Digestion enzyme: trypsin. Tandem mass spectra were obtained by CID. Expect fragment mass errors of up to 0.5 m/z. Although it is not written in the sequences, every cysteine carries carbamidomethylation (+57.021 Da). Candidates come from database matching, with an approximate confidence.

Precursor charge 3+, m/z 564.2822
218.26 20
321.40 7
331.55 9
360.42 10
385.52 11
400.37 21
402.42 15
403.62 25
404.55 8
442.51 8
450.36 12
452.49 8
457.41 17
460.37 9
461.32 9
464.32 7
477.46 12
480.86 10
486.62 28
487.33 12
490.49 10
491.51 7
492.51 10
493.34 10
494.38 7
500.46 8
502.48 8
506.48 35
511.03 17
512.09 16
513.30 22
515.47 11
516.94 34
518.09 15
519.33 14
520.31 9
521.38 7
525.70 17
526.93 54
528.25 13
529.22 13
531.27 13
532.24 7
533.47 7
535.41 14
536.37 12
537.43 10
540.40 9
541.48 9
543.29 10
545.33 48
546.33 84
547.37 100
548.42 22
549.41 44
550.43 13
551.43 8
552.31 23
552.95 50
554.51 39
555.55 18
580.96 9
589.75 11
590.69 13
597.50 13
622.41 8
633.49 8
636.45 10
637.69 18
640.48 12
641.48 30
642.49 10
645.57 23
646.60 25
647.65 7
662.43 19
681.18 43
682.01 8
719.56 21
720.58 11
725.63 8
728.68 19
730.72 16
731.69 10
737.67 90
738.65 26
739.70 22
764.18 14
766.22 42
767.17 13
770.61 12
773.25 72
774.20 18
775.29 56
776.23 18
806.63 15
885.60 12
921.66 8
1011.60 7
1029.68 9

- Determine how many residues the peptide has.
  Peptide length = 17 residues.

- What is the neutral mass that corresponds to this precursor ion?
  Neutral mass: 1689.825 Da; formula: (m/z − 1.00728) × 3.

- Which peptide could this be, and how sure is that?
  AAAGELQEDSGLM(ox)ALAK (confident, 99%)

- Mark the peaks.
  y2 = 218.26 | b7++ = 321.40 | b5 = 400.37 | y4 = 402.42 | y9-H2O++ = 452.49 | y9++ = 461.32 | b11-H2O++ = 506.48 | b6 = 513.30 | b11++ = 515.47 | y5 = 549.41 | y5 isotope = 550.43 | b7 = 641.48 | b7 isotope = 642.49 | y12++ = 646.60 | y6 = 662.43 | b14++ = 681.18 | y7 = 719.56 | y7 isotope = 720.58 | b15++ = 737.67 | b8 = 770.61 | b16++ = 773.25 | y15++ = 775.29 | y8 = 806.63 | b9 = 885.60 | y9 = 921.66 | b11-H2O = 1011.60 | b11 = 1029.68

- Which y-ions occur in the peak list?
  y2, y4, y5, y6, y7, y8, y9, y12 and y15.

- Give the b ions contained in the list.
  b5, b6, b7, b8, b9, b11, b14, b15 and b16.

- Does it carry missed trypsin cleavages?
  Zero missed sites.

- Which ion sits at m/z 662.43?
  The annotation at m/z 662.43 is y6, which stands for the last 6 residues (LMALAK), charge 1+.